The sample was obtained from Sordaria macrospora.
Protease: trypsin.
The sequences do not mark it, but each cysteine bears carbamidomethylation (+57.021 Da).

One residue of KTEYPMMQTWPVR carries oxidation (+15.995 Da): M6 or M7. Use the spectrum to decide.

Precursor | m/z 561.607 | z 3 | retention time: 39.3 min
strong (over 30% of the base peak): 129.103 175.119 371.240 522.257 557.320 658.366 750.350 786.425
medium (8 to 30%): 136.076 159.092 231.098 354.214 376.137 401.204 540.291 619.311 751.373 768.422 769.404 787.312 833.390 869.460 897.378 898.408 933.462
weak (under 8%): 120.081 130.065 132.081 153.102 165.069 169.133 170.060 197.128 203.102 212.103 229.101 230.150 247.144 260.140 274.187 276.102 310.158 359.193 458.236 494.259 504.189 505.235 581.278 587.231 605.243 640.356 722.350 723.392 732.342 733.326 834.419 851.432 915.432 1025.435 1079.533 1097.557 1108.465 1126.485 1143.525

M7, not M6, is consistent with b6 at 750.350 and y7 at 933.462. The modified site is M7, giving KTEYPMM[Oxidation]QTWPVR.

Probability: 99%
Marked peaks:
mz,ion
136.08,imm(Y)
159.09,imm(W)
169.13,internal PV-CO
175.12,y1
197.13,internal PV
203.10,internal TE-CO
229.10,internal PM
230.15,b2
231.10,internal TE
274.19,y2
276.10,internal M[Oxidation]Q
310.16,b5++
354.21,y3-NH3
359.19,b3
371.24,y3
376.14,internal PMM[Oxidation]
494.26,a4
505.24,b4-NH3
522.26,b4
540.29,y4-NH3
557.32,y4
581.28,y9++
605.24,internal PMM[Oxidation]QT
619.31,b5
640.36,y5-H2O
658.37,y5
722.35,a6
732.34,b6-H2O
733.33,b6-NH3
750.35,b6
768.42,y6-H2O
769.40,y6-NH3
786.43,y6
833.39,b7-CH4SO
869.46,y7-CH4SO
897.38,b7
933.46,y7
1025.44,b8
1097.56,y9-CH4SO
1126.49,b9